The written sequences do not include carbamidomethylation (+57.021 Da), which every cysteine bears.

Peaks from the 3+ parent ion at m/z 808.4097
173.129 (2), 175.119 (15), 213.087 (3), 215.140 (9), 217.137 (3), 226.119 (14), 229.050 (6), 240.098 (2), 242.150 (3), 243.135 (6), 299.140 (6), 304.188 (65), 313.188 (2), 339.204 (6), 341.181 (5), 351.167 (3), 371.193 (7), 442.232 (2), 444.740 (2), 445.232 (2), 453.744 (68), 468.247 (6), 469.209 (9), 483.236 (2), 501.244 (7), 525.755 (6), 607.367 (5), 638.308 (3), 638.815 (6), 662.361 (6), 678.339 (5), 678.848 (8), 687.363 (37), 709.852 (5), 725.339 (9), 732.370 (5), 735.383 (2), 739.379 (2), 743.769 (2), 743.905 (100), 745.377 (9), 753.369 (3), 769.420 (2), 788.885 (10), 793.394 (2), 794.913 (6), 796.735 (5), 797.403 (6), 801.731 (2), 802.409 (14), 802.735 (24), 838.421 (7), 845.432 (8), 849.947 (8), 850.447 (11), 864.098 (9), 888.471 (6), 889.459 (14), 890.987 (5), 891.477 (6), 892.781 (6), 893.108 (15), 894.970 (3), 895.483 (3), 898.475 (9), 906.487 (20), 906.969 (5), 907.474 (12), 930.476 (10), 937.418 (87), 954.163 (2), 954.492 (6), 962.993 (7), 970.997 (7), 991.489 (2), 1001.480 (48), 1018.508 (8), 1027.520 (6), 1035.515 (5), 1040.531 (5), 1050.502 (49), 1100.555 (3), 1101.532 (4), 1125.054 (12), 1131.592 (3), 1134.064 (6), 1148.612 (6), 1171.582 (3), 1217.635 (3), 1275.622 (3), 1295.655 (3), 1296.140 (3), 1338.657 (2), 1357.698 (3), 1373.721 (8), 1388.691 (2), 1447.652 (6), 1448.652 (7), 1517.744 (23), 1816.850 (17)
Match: YYRQNPDIPQLEPSDYLRR
Reliability: high
Formula: C108H163N31O33; Theoretical neutral mass: 2422.2030 Da; Share of listed intensity explained: 69%; Bond coverage: 10 of 18; Neutral mass: 2422.207 Da; Residues whose order the peaks leave open: Y1-R3, P6-D7, P9-Q10, P13-D15, Y16-R18
Matched peaks:
175.119	y1
213.087	int(PD)
215.140	int(LE-CO)
226.119	int(PQ)
242.150	int(QL)
243.135	int(LE)
299.140	a2
304.188	y4++
339.204	int(IPQ)
371.193	int(QLE)
444.740	y7-H2O++
445.232	y7-NH3++
453.744	y7++
468.247	int(PQLE)
469.209	b7++
483.236	b3
525.755	b8++
607.367	y4
638.308	b10++
678.848	y11-NH3++
687.363	y11++
725.339	b5
732.370	int(PSDYLR)
743.905	y12++
802.409	parent-H2O+++
802.735	parent-NH3+++
849.947	y14++
850.447	y14++ M+1
888.471	y7-H2O
889.459	y7-NH3
906.487	y7
906.969	y15++
937.418	b7
970.997	y16++
1035.515	y8
1040.531	y17-NH3++
1050.502	b8
1125.054	b18++
1131.592	y9-NH3
1148.612	y9
1275.622	b10
1373.721	y11
1388.691	b11
1517.744	b12
1816.850	b15

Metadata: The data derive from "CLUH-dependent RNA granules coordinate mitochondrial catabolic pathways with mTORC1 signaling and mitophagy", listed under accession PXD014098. Derived from Mus musculus. Conditions of this sample: material: primary hepatocytes; genotype: liver-specific Cluh knockout. The protease here was trypsin. Recorded with HCD fragmentation (instrument: Q Exactive).